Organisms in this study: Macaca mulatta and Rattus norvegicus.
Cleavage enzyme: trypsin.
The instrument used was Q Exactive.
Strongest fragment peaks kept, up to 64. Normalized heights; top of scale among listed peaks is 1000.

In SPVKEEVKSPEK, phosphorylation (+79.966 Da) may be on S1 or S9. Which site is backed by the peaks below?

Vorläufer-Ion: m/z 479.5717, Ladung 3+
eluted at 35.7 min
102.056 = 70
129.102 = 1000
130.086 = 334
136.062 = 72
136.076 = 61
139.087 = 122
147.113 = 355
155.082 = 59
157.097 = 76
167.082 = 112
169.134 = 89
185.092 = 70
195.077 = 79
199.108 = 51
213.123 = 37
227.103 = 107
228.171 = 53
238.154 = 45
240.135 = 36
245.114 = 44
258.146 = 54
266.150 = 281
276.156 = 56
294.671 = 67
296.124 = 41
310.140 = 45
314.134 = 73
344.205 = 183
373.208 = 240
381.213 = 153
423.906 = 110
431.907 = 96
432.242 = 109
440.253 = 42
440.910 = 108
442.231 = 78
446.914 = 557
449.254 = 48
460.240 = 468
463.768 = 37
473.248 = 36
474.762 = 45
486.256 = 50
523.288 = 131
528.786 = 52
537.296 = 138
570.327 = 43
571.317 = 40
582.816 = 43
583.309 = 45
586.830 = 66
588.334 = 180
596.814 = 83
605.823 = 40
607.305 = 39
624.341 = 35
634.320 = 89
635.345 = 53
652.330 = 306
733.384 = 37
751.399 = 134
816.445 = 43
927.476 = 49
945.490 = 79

S1 bears the modification, and the peptide is S[+79.9663]PVKEEVKSPEK. Checked against y6++ at 344.205, y4 at 460.240 and y5 at 588.334: S1 fits, no fit for S9.

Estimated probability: 0.99
Peak identities: 102.056 -> Imm-E, 129.102 -> y1-H2O, 130.086 -> y1-NH3, 147.113 -> y1, 157.097 -> internal SP-CO, 167.082 -> b2-H3PO4, 185.092 -> internal SP, 199.108 -> internal PE-CO, 227.103 -> internal PE, 228.171 -> internal VK, 258.146 -> y2-H2O, 266.150 -> b3-H3PO4, 276.156 -> y2, 294.671 -> y5++, 296.124 -> internal SPE-H2O, 314.134 -> internal SPE, 344.205 -> y6++, 373.208 -> y3, 423.906 -> y11+++, 440.253 -> b8-H3PO4++, 442.231 -> y4-H2O, 446.914 -> p-H3PO4+++, 460.240 -> y4, 473.248 -> y8++, 486.256 -> internal VKEE, 523.288 -> b5-H3PO4, 528.786 -> y9-NH3++, 537.296 -> y9++, 570.327 -> y5-H2O, 583.309 -> internal PVKEE, 586.830 -> y10++, 588.334 -> y5, 596.814 -> b11-H3PO4++, 652.330 -> b6-H3PO4, 751.399 -> b7-H3PO4, 816.445 -> y7, 927.476 -> y8-H2O, 945.490 -> y8